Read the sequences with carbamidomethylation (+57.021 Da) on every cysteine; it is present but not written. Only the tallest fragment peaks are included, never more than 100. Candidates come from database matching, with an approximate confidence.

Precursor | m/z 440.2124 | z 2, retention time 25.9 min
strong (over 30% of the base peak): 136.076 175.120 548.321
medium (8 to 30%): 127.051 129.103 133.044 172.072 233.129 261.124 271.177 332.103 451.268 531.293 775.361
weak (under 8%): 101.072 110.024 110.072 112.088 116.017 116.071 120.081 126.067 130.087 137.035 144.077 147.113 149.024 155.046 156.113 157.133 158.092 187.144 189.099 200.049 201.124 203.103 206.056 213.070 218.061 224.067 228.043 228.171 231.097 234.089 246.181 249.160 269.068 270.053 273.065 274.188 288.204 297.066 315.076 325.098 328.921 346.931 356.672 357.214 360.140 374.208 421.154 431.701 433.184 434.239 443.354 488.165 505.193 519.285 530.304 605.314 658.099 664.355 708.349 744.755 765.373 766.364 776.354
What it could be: {"NGCPYLR": "99%"}
Modifications: only the fixed ones
Formula: C37H58N12O11S
Calculated mass: 878.4069 Da
Mass error: +3.8 ppm
Share of listed intensity explained: 67%
Source protein: Acetyltransferase, GNAT family (FUT82_00165, A0A0B7GYB2)
Measured neutral mass: 878.410 Da
Peaks accounted for:
- y(1), 175.120
- y(2), 288.204
- y(3), 451.268
- y(4), 548.321
- y(5), 708.349
- y(6), 765.373
- b(2), 172.072
- b(3), 332.103
- y(1)-NH3, 158.092
- y(2)-NH3, 271.177
- y(3)-NH3, 434.239
- y(4)-NH3, 531.293
- b(2)-NH3, 155.046
- b(3)-NH3, 315.076
- a(2), 144.077
- precursor-NH3(2+), 431.701
- int GC, 218.061
- int PY-CO, 233.129
- int PY, 261.124
- int PYL, 374.208
- int CPY, 421.154
- imm. R-NH3, 112.088
- imm. C(cam), 133.044
- imm. Y, 136.076

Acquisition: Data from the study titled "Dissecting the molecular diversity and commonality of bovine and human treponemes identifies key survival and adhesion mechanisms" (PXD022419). Sample conditions: material: cell pellet. Proteolysis: trypsin. The instrument was Q Exactive.